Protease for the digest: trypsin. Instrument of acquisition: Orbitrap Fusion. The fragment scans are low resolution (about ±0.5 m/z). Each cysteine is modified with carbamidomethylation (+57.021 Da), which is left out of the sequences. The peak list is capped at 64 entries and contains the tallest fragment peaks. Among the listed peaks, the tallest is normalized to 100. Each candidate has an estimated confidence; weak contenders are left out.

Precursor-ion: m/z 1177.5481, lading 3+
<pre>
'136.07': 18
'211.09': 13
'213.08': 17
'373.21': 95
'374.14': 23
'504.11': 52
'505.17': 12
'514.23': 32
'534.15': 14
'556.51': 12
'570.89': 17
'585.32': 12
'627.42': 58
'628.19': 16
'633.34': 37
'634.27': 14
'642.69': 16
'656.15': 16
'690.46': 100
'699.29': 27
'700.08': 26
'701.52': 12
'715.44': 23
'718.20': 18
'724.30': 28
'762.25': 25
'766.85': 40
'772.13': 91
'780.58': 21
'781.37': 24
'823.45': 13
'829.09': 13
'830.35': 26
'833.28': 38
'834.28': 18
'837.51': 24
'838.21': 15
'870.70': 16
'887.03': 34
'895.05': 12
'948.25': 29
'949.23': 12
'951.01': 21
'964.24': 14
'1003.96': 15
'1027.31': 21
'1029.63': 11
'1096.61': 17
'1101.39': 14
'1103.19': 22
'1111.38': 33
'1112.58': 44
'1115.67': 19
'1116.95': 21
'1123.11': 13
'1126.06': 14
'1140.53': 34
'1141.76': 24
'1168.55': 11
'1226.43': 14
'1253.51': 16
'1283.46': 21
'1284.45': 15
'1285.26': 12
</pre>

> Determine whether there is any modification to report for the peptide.
None.

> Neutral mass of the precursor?
In daltons, 3529.622, from (m/z − 1.00728) × 3.

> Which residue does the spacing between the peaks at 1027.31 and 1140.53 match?
A residue mass of 113.08, that of leucine or isoleucine (L/I), matches the observed gap of 113.22.

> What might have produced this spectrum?
LPCTFVTHALLGSYLVQSEMGDYDAEEMPTR
ID confidence: secure, 99%

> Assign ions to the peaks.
[(136.07, "imm(Y)"), (211.09, "b2"), (373.21, "y3"), (374.14, "y3 iso1"), (504.11, "y4"), (505.17, "y4 iso1"), (514.23, "b9++"), (570.89, "b10++"), (627.42, "b11++"), (633.34, "y5"), (634.27, "y5 iso1"), (699.29, "b13++"), (718.20, "b6"), (762.25, "y6"), (772.13, "y13++"), (833.28, "y7"), (834.28, "y7 iso1"), (837.51, "b15++"), (887.03, "b16++"), (948.25, "y8"), (949.23, "y8 iso1"), (951.01, "b17++"), (1027.31, "b9"), (1111.38, "y9"), (1115.67, "b20-H2O++"), (1140.53, "b10"), (1226.43, "y10"), (1253.51, "b11"), (1283.46, "y11"), (1284.45, "y11 iso1")]

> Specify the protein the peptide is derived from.
Protein 4.1 homolog (cora, Q9V8R9, Drosophila melanogaster), residues 140 to 170; the same sequence is also encoded elsewhere (other genes: 1).

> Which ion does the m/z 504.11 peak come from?
At m/z 504.11 the ion is y4, which denotes the last 4 residues (MPTR), charge 1+.